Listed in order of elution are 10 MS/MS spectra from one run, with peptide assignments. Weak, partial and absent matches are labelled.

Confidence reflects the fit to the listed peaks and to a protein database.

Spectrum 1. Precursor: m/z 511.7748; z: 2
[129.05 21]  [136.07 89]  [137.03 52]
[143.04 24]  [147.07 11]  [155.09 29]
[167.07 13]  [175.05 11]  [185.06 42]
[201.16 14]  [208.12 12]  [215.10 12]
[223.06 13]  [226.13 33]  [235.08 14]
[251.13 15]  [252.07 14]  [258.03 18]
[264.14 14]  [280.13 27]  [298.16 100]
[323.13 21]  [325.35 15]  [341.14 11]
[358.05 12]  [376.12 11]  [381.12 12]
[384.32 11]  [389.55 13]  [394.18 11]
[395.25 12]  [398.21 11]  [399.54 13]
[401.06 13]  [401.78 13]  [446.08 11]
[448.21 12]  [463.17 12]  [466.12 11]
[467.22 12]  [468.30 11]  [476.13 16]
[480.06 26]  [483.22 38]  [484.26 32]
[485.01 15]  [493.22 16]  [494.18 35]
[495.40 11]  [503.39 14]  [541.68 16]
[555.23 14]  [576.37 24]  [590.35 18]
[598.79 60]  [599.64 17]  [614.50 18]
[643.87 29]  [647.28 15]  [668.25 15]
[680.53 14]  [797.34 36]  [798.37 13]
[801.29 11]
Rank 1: R[Label:13C(6)15N(4)]QMELEAK[Label:13C(6)15N(2)] (prob. 0.40); alternatively something unlisted (prob. 0.60)
Neutral mass: 1021.535 Da
What each peak is:
y1 155.09
y2-H2O 208.12
y2 226.13
a3 398.21
b4 555.23
b5 668.25
b6 797.34
b6 iso1 798.37

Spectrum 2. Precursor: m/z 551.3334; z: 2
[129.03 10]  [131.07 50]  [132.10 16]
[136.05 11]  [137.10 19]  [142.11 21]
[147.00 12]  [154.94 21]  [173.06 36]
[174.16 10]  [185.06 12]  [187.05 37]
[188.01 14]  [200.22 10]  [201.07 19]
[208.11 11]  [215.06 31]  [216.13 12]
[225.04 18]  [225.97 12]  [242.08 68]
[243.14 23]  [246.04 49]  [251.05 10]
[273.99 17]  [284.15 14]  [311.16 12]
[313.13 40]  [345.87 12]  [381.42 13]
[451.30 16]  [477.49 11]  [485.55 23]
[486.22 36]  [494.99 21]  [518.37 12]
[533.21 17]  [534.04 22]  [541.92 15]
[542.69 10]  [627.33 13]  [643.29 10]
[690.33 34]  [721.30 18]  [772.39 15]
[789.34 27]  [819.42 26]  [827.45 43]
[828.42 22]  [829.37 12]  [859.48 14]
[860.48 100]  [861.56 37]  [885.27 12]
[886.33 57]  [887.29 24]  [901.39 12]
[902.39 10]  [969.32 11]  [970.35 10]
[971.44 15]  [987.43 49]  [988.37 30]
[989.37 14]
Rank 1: LQAVGDLNK[Label:13C(6)15N(2)]K[Label:13C(6)15N(2)] (prob. 0.99)
Formula: C35[13C]12H84N10[15N]4O15
Neutral mass: 1100.652 Da
What each peak is:
y1-H2O 137.10
y1 154.94
b2-NH3 225.04
b2 242.08
b3 313.13
y6²⁺ 345.87
y4 518.37
y6 690.33
y7-NH3 772.39
y7 789.34
y8 860.48
y8 iso1 861.56
y9-NH3 971.44

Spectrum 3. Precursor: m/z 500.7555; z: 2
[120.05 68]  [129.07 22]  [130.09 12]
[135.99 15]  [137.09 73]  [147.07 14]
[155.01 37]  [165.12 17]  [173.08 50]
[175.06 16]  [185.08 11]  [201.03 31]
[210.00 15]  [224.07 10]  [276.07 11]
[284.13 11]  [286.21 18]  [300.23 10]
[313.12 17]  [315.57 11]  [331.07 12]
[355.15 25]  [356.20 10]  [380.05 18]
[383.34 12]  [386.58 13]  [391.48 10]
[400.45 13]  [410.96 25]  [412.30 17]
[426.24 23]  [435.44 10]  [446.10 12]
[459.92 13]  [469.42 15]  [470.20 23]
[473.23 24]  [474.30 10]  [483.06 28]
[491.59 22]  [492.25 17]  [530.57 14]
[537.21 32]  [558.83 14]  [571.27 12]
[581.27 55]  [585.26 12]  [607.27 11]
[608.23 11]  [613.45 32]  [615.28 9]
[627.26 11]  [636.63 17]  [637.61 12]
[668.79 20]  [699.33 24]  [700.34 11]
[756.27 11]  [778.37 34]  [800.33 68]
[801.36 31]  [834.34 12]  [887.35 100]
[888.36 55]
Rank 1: ISTNDDSIK[Label:13C(6)15N(2)] (prob. 0.99)
Formula: C34[13C]6H69N9[15N]2O18
Taxon: Saccharomyces cerevisiae
Neutral mass: 999.496 Da
What each peak is:
y1-H2O 137.09
y1 155.01
a2 173.08
b2 201.03
b3-H2O 284.13
y3 355.15
y4 470.20
precursor-H2O²⁺ 491.59
y5 585.26
y6 699.33
y6 iso1 700.34
y7 800.33
y7 iso1 801.36
y8 887.35
y8 iso1 888.36

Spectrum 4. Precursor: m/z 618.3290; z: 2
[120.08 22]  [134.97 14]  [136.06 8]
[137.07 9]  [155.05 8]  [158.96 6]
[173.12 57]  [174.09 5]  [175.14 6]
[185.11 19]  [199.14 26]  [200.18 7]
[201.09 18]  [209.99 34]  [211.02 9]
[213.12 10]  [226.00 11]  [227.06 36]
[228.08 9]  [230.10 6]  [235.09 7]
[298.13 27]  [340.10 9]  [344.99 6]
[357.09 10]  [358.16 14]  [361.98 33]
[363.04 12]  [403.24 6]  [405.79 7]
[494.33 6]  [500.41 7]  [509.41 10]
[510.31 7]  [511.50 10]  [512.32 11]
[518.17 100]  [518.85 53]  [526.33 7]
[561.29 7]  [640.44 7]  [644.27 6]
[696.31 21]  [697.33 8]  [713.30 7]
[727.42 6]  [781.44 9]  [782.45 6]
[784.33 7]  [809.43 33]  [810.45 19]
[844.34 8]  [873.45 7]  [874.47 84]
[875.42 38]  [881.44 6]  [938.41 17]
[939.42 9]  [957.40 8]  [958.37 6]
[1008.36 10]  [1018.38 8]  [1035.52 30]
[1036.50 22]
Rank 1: TVPELGEFHAK[Label:13C(6)15N(2)] (prob. 0.99)
Formula: C50[13C]6H86N12[15N]2O17
Taxon: Saccharomyces cerevisiae
Neutral mass: 1234.643 Da
What each peak is:
immonium F 120.08
y1-H2O 137.07
y1 155.05
a2 173.12
b2 201.09
y2 226.00
b3 298.13
y9-H2O²⁺ 509.41
y9²⁺ 518.17
y6 696.31
y6 iso1 697.33
y7 809.43
y7 iso1 810.45
b8 873.45
y8 938.41
y8 iso1 939.42
y9-NH3 1018.38
y9 1035.52
y9 iso1 1036.50

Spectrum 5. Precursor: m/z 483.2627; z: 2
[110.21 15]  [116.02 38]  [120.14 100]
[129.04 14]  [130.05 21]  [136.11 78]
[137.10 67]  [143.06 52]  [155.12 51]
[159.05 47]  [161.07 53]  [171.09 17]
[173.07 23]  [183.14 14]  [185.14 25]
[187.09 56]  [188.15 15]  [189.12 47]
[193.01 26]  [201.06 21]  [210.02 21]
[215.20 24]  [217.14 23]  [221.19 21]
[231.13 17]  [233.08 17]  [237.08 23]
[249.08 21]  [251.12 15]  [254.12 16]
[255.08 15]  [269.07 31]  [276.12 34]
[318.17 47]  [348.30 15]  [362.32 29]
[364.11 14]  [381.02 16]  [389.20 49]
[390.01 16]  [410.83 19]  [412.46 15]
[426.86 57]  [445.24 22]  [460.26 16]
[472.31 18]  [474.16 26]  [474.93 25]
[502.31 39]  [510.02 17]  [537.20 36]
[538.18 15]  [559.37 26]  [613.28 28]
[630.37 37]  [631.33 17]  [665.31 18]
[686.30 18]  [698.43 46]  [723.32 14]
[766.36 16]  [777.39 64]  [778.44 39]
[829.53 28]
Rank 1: STFQLAYK[Label:13C(6)15N(2)] (prob. 0.99)
Formula: C39[13C]6H68N8[15N]2O13
Taxon: Saccharomyces cerevisiae
Neutral mass: 964.511 Da
What each peak is:
immonium F 120.14
immonium Y 136.11
y1 155.12
a2 161.07
b2-H2O 171.09
b2 189.12
y2 318.17
y3 389.20
y3 iso1 390.01
precursor-H2O²⁺ 474.16
y4 502.31
b5-H2O 559.37
y5 630.37
y6 777.39
y6 iso1 778.44

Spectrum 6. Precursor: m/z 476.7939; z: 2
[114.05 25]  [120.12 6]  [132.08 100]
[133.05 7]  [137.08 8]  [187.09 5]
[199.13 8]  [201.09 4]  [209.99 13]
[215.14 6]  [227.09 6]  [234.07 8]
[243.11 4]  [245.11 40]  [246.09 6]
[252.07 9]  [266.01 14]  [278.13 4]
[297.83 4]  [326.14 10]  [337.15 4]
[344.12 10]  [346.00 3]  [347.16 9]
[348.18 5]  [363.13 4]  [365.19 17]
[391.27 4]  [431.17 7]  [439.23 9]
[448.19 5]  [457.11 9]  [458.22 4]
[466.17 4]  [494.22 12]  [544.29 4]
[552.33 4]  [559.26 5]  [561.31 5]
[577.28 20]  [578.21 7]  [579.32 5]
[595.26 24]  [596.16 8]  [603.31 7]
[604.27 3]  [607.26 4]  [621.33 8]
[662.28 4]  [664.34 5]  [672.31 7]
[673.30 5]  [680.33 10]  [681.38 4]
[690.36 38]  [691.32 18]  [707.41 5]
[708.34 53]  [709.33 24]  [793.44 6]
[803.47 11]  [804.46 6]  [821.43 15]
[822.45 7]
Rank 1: DK[Label:13C(6)15N(2)]IETLLI (prob. 0.99)
Formula: C37[13C]6H77N7[15N]2O14
Taxon: Saccharomyces cerevisiae
Neutral mass: 951.573 Da
What each peak is:
y1-H2O 114.05
y1 132.08
y2-H2O 227.09
b2-H2O 234.07
y2 245.11
b2 252.07
a3 337.15
b3-H2O 347.16
b3 365.19
b4 494.22
b5-H2O 577.28
b5 595.26
b5 iso1 596.16
a6 680.33
b6-H2O 690.36
b6 708.34
b6 iso1 709.33
a7 793.44
b7-H2O 803.47
b7 821.43
b7 iso1 822.45

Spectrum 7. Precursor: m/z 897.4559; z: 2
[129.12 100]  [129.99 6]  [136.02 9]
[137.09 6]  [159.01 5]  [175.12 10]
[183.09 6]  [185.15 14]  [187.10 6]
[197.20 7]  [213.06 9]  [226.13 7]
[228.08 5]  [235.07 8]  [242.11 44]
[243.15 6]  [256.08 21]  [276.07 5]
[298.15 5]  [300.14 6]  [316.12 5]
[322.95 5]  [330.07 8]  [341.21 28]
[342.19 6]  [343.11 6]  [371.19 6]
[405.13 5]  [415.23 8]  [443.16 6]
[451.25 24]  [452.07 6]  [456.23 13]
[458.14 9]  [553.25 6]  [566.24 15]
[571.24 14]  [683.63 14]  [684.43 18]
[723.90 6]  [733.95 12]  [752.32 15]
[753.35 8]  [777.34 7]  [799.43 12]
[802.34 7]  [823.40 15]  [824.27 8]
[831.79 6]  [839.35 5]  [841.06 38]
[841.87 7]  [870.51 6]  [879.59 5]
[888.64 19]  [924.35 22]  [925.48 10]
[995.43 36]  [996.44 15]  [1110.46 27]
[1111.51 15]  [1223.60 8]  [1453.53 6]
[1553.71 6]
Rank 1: IKVDDLN[Deamidated]ATAWDLYR (prob. 0.99)
Formula: C81H124N20O26
Taxon: Saccharomyces cerevisiae
Neutral mass: 1792.897 Da
What each peak is:
immonium Y 136.02
immonium W 159.01
y1 175.12
b2 242.11
b3 341.21
y3 451.25
y3 iso1 452.07
b4 456.23
b5-H2O 553.25
y4 566.24
b5 571.24
b6 684.43
y5 752.32
y5 iso1 753.35
b7 799.43
y6 823.40
y6 iso1 824.27
y14²⁺ 841.06
b8 870.51
precursor-H2O²⁺ 888.64
y7 924.35
y7 iso1 925.48
y8 995.43
y8 iso1 996.44
y9 1110.46
y9 iso1 1111.51
y10 1223.60
y12 1453.53

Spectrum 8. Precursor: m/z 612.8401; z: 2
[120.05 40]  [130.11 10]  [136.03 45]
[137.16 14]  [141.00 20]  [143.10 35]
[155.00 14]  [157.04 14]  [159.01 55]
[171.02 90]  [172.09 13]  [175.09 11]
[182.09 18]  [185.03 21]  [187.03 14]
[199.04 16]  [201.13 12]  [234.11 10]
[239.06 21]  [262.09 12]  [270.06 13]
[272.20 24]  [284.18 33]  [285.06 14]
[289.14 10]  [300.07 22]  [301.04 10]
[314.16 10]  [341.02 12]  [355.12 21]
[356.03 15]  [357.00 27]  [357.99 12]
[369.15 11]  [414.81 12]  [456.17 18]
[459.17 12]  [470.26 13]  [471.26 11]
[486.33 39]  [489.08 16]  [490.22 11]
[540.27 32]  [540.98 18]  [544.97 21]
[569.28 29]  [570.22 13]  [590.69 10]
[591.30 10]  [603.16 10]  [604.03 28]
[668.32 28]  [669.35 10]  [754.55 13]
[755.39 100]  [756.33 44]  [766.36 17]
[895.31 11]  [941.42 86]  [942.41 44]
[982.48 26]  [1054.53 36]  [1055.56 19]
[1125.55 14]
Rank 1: VALWSVLDADK[Label:13C(6)15N(2)] (prob. 0.99)
Formula: C50[13C]6H89N11[15N]2O17
Taxon: Saccharomyces cerevisiae
Neutral mass: 1223.666 Da
What each peak is:
a2 143.10
y1 155.00
immonium W 159.01
b2 171.02
y2 270.06
b3 284.18
y3 341.02
y4 456.17
b4 470.26
y5 569.28
y5 iso1 570.22
precursor-H2O²⁺ 604.03
y6 668.32
y6 iso1 669.35
y7 755.39
y7 iso1 756.33
y8 941.42
y8 iso1 942.41
y9 1054.53
y9 iso1 1055.56
y10 1125.55

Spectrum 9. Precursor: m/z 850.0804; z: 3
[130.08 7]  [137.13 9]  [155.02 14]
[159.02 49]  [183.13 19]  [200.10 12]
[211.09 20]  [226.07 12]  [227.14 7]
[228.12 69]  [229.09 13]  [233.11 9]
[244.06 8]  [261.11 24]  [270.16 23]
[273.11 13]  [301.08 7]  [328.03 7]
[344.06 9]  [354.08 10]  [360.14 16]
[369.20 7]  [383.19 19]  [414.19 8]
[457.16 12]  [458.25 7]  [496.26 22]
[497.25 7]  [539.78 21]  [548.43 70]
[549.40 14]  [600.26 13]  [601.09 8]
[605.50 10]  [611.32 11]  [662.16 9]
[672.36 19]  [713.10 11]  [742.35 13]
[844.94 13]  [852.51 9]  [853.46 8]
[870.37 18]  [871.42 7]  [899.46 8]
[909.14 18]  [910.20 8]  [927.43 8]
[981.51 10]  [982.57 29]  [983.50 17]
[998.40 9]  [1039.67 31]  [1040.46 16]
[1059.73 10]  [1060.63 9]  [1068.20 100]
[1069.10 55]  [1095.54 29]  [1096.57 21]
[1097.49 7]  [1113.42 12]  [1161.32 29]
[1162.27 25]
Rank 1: INWGNFDR[Label:13C(6)15N(4)]PDDLPQQMDILDK[Label:13C(6)15N(2)] (prob. 0.99)
Formula: C99[13C]12H168N24[15N]6O36S
Taxon: Saccharomyces cerevisiae
Neutral mass: 2547.219 Da
What each peak is:
y1-H2O 137.13
y1 155.02
immonium W 159.02
a2 200.10
b2-NH3 211.09
b2 228.12
y2 270.16
y3 383.19
b3 414.19
y4 496.26
y4 iso1 497.25
y9²⁺ 548.43
y5 611.32
y6 742.35
y7 870.37
y7 iso1 871.42
y15²⁺ 909.14
y16²⁺ 982.57
y8 998.40
y17²⁺ 1039.67
y18²⁺ 1068.20
y9 1095.54
y9 iso1 1096.57
y19²⁺ 1161.32

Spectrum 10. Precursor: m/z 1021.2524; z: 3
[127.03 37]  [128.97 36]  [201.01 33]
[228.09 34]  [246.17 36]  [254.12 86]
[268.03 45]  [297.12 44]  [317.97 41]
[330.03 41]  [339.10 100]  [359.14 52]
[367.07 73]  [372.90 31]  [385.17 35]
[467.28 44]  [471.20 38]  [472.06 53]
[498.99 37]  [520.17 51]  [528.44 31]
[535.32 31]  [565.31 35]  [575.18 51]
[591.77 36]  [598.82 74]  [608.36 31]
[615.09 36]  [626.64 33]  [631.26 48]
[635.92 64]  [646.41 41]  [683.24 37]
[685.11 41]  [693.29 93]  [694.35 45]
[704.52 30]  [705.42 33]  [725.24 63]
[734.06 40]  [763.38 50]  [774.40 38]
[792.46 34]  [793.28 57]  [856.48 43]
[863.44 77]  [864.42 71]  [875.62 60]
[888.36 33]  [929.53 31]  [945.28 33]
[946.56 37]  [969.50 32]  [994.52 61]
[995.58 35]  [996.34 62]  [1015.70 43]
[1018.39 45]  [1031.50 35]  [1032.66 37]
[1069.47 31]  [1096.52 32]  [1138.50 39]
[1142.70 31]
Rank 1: YTLGITIIGVPVGLPAVVTTTMAVGAAYLAK via the M+1 peak (prob. 0.90)
Formula: C143H238N32O39S
Neutral mass: 3060.735 Da (M+1 peak)
What each peak is:
y5 565.31
y7 693.29
y7 iso1 694.35
y8-H2O or b16-H2O²⁺ 774.40
y8 792.46
y9 863.44
y10 994.52
y10 iso1 995.58
y21²⁺ 1015.70
b10 1031.50

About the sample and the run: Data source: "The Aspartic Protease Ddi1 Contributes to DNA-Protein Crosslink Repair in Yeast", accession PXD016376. The sample was obtained from Saccharomyces cerevisiae. Conditions of this sample: material: chromatin fraction. Digested with trypsin. The mass spectrometer used was Orbitrap Fusion, with HCD as the fragmentation method. Expect fragment mass errors of up to 0.5 m/z.